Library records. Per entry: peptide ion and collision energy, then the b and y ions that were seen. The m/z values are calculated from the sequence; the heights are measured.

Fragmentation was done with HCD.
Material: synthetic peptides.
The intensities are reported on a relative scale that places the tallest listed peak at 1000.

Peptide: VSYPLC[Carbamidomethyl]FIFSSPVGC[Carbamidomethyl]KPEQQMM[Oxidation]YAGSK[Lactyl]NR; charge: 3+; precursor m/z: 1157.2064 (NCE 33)
175.119 440 (y1)
187.108 175 (b2)
289.162 206 (y2)
447.224 215 (b4)
489.278 173 (y3)
576.310 161 (y4)
633.331 1000 (y5)
704.369 736 (y6)
814.364 82 (y13^2)
867.432 622 (y7)
878.411 213 (y14^2)
1014.467 235 (y8)
1145.508 224 (y9)
1214.591 158 (b10)
1273.566 272 (y10)
1401.625 120 (y11)
1627.720 608 (y13)
1685.772 976 (y28^2)

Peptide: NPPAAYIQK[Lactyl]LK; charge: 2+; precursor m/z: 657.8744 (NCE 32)
147.113 711 (y1)
212.103 412 (b2)
260.197 271 (y2)
309.156 94 (b3)
380.193 100 (b4)
451.230 23 (b5)
460.313 204 (y3)
552.327 377 (y9^2)
584.822 20 (b10^2)
588.372 135 (y4)
600.853 974 (y10^2)
614.293 23 (b6)
701.456 201 (y5)
864.519 369 (y6)
935.556 382 (y7)
1006.593 262 (y8)
1055.552 36 (b9)
1103.646 1000 (y9)
1200.699 38 (y10)

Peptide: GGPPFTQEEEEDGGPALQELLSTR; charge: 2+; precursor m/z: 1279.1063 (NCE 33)
175.119 815 (y1)
212.103 1000 (b3)
363.199 579 (y3)
476.283 602 (y4)
589.367 481 (y5)
846.468 445 (y7)
1241.685 963 (y12)
1356.712 525 (y13)

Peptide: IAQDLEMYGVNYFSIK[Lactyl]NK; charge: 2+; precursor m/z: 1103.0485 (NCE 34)
147.113 92 (y1)
185.128 235 (b2)
261.156 364 (y2)
313.187 79 (b3)
428.214 422 (b4)
461.272 1000 (y3)
574.356 215 (y4)
661.388 508 (y5)
808.456 380 (y6)
971.520 208 (y7)
1085.563 524 (y8)
1241.652 420 (y10)
1404.716 377 (y11)
1535.756 217 (y12)
1664.799 164 (y13)

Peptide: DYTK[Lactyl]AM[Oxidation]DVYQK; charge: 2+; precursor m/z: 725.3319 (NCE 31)
147.113 548 (y1)
275.171 267 (y2)
279.098 521 (b2)
326.153 2 (b5^2)
380.145 145 (b3)
400.186 5 (y6^2)
438.235 678 (y3)
535.763 68 (y8^2)
537.303 234 (y4)
580.261 101 (b4)
586.287 158 (y9^2)
651.298 77 (b5)
652.330 282 (y5)
667.818 12 (y10^2)
798.334 32 (b6)
799.365 347 (y6)
870.403 1000 (y7)
913.361 28 (b7)
1012.429 5 (b8)
1070.519 316 (y8)
1171.566 202 (y9)

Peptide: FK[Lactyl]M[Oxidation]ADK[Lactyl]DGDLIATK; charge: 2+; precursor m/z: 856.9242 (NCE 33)
147.113 238 (y1)
248.160 324 (y2)
319.198 639 (y3)
348.192 1000 (b2)
432.282 133 (y4)
495.227 234 (b3)
545.366 207 (y5)
566.264 32 (b4)
660.393 29 (y6)
681.291 78 (b5)
683.332 30 (y12^2)
717.414 267 (y7)
783.390 102 (y13^2)
832.441 314 (y8)
1032.557 290 (y9)
1147.584 279 (y10)
1168.483 112 (b9)
1218.621 594 (y11)
1281.567 42 (b10)
1365.657 400 (y12)

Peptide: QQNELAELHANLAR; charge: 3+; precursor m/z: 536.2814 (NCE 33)
123.582 8 (y2^2)
175.119 191 (y1)
246.156 64 (y2)
257.124 42 (b2)
341.193 695 (y6^2)
359.240 56 (y3)
371.167 9 (b3)
397.735 309 (y7^2)
462.257 147 (y8^2)
473.283 295 (y4)
497.775 600 (y9^2)
500.210 11 (b4)
544.320 1000 (y5)
554.317 330 (y10^2)
618.838 70 (y11^2)
675.860 113 (y12^2)
681.379 746 (y6)
794.463 260 (y7)
923.506 214 (y8)
994.543 242 (y9)
1107.627 87 (y10)
1236.670 10 (y11)

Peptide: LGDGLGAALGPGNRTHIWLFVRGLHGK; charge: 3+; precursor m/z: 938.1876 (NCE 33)
147.113 334 (y1)
171.113 82 (b2)
204.134 1000 (y2)
286.140 56 (b3)
343.161 101 (b4)
513.267 338 (b6)
625.336 106 (b14^2)
768.425 187 (b9)
782.449 373 (y13^2)
825.446 329 (b10)
922.499 150 (b11)
950.513 264 (b19^2)
979.521 344 (b12)

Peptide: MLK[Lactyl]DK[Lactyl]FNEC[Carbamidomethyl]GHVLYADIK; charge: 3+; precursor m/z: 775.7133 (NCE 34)
147.113 578 (y1)
245.132 220 (b2)
260.197 1000 (y2)
375.224 195 (y3)
445.248 305 (b3)
446.261 257 (y4)
560.275 61 (b4)
609.324 176 (y5)
722.408 270 (y6)
821.477 169 (y7)
940.440 57 (b14^2)
958.536 113 (y8)
1015.557 112 (y9)
1310.576 129 (b9)

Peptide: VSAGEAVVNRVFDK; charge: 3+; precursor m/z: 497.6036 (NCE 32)
147.113 276 (y1)
187.108 438 (b2)
205.108 57 (y3^2)
258.145 21 (b3)
262.140 228 (y2)
315.166 6 (b4)
389.714 11 (y6^2)
409.208 236 (y3)
439.248 43 (y7^2)
444.209 7 (b5)
488.782 111 (y8^2)
492.267 21 (b10^2)
508.277 42 (y4)
515.246 63 (b6)
524.301 212 (y9^2)
588.822 65 (y10^2)
614.314 41 (b7)
615.336 9 (b12^2)
617.333 539 (y11^2)
652.852 700 (y12^2)
696.367 1000 (y13^2)
713.383 3 (b8)
778.421 139 (y6)
877.489 363 (y7)
976.557 178 (y8)
983.527 32 (b10)
1047.595 180 (y9)
1233.659 18 (y11)

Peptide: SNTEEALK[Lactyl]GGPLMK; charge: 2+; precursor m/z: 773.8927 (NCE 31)
147.113 592 (y1)
202.082 327 (b2)
278.153 329 (y2)
303.130 286 (b3)
391.237 51 (y3)
458.270 15 (y8^2)
473.230 27 (b8^2)
488.290 452 (y4)
493.789 36 (y9^2)
530.251 85 (b10^2)
545.312 335 (y5)
558.310 27 (y10^2)
602.333 1000 (y6)
622.831 166 (y11^2)
632.252 255 (b6)
700.840 41 (b13^2)
802.449 636 (y7)
915.533 112 (y8)
945.452 185 (b8)
986.570 214 (y9)
1115.613 61 (y10)

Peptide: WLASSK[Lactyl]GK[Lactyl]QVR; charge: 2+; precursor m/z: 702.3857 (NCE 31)
175.119 268 (y1)
274.187 59 (y2)
300.171 416 (b2)
371.208 137 (b3)
402.246 78 (y3)
430.253 54 (y6^2)
458.240 31 (b4)
473.769 7 (y7^2)
517.285 49 (y8^2)
545.272 10 (b5)
552.804 34 (y9^2)
602.362 32 (y4)
609.346 4 (y10^2)
659.383 354 (y5)
745.388 6 (b6)
859.500 147 (y6)
946.532 208 (y7)
1002.525 1 (b8)
1033.564 455 (y8)
1104.601 1000 (y9)
1130.584 6 (b9)
1217.685 130 (y10)